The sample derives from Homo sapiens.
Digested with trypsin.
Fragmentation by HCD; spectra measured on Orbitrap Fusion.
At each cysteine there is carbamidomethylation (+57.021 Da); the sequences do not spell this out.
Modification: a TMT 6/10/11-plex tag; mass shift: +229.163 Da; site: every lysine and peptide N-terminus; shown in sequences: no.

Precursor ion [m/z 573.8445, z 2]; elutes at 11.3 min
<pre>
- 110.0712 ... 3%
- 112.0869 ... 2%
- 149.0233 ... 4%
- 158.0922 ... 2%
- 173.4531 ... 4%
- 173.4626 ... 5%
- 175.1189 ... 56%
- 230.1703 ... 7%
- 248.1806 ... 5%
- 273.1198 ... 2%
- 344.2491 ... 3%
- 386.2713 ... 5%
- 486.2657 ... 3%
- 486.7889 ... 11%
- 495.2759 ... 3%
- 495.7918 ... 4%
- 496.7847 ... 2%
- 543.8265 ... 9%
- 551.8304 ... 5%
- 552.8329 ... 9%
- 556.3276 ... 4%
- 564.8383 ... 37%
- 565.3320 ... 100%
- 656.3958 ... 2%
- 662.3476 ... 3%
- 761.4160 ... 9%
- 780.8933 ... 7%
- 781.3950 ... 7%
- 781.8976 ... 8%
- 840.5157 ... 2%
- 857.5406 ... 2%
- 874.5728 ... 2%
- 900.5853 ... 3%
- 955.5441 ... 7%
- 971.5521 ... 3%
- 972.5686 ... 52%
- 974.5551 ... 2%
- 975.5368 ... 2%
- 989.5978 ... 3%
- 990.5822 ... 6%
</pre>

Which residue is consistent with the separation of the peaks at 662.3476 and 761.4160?
Between the peaks lies a gap of 99.0684, matching valine (V), for which the residue mass is 99.0684.

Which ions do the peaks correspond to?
{"565.3320": "p-NH3++", "175.1189": "y1", "972.5686": "b7", "564.8383": "p-H2O++", "486.7889": "b7++", "761.4160": "y7", "230.1703": "tag ion", "955.5441": "b7-NH3", "386.2713": "b1", "662.3476": "y6", "857.5406": "b6", "158.0922": "y1-NH3", "656.3958": "b4-NH3", "840.5157": "b6-NH3", "273.1198": "y2-NH3", "112.0869": "Imm-R-NH3"}

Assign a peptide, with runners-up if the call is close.
RVTSIADR 0.95

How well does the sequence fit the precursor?
The calculated m/z is 573.8433, so the error is +2.2 ppm.

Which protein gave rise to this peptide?
Ribose-phosphate pyrophosphokinase 1 (PRPS1, P60891), residues 177 to 184 (shared; other genes: 1).